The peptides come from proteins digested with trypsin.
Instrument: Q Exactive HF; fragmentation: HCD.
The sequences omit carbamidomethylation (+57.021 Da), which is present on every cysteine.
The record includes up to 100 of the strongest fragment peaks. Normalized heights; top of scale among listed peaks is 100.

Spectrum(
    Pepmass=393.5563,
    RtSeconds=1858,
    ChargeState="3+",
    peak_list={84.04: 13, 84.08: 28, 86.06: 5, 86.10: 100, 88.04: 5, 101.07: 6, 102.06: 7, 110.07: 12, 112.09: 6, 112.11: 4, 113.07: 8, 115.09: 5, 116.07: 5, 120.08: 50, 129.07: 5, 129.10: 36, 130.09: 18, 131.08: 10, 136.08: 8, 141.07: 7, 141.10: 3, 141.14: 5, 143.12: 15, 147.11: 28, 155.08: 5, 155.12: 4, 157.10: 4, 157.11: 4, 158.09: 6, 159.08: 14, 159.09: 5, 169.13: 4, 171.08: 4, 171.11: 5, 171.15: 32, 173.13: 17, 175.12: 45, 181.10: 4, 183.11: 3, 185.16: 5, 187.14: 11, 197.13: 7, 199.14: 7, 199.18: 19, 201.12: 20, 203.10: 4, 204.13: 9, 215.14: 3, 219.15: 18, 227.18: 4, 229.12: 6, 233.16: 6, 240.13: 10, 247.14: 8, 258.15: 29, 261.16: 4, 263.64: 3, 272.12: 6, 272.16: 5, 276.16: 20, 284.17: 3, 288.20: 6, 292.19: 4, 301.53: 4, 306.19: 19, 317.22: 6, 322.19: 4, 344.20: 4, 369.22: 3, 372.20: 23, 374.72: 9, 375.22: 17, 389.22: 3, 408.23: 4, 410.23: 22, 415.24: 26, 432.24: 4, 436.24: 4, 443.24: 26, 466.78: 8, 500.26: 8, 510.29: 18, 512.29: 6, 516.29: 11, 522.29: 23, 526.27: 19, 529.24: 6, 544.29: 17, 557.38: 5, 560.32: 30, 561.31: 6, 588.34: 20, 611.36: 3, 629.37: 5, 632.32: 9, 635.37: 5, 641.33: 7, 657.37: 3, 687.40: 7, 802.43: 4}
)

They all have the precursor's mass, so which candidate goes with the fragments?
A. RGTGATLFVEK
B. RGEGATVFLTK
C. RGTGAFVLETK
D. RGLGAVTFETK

A = RGTGATLFVEK.

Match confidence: 0.99
Peak identities: y1 (147.11), y2 (276.16), y3 (375.22), y4 (522.29), y5 (635.37), b3²⁺ (158.09), b4 (372.20), b5 (443.24), b6 (544.29), b7 (657.37), y1-H2O (129.10), y1-NH3 (130.09), y2-H2O (258.15), b6-H2O (526.27), b6-H2O²⁺ (263.64), a4 (344.20), a5 (415.24), a6 (516.29), a7 (629.37), immonium E-H2O (84.04), immonium K-NH3 (84.08), immonium L/I (86.10), immonium E (102.06), immonium R-NH3 (112.09), immonium F (120.08)